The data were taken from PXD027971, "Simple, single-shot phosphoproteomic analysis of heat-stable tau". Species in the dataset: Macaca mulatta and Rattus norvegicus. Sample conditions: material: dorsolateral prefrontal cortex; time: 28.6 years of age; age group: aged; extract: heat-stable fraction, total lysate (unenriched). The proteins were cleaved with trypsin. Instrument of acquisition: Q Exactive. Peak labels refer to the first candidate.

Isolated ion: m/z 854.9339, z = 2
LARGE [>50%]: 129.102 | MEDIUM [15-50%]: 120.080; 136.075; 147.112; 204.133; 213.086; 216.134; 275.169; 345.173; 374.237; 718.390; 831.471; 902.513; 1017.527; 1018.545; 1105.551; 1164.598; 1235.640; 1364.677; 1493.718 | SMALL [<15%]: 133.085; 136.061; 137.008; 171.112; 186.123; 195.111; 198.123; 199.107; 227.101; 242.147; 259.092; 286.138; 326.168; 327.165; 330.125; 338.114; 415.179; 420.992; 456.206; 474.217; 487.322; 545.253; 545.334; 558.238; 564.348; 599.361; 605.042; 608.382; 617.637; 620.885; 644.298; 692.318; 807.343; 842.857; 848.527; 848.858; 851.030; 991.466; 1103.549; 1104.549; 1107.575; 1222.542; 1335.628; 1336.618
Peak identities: 147.112 = y1 +K, 204.133 = y2 +G, 275.169 = y3 +A, 374.237 = y4 +V, 487.322 = y5 +L, 718.390 = y7 +CQ, 831.471 = y8 +I, 902.513 = y9 +A, 1017.527 = y10 +D, 1164.598 = y11 +F, 1235.640 = y12 +A, 1364.677 = y13 +E, 1493.718 = y14 +E, 216.134 = b2 +SK, 345.173 = b3 +E, 474.217 = b4 +E, 545.253 = b5 +A, 692.318 = b6 +F, 807.343 = b7 +D, 991.466 = b9 +AI, 1222.542 = b11 +CQ, 1335.628 = b12 +L, 129.102 = y1-H2O, 186.123 = y2-H2O, 198.123 = b2-H2O, 199.107 = b2-NH3, 327.165 = b3-H2O, 456.206 = b4-H2O, 171.112 = internal VA, 242.147 = internal QL, 259.092 = internal EE, 330.125 = internal EEA, 120.080 = imm(F)
Peptide: SKEEAFDAICQLVAGK - 99%
PTMs: none
Calculated monoisotopic mass: 1707.8502 Da
Intensity explained: 70%
Organism: Macaca mulatta
Observed mass: 1707.853 Da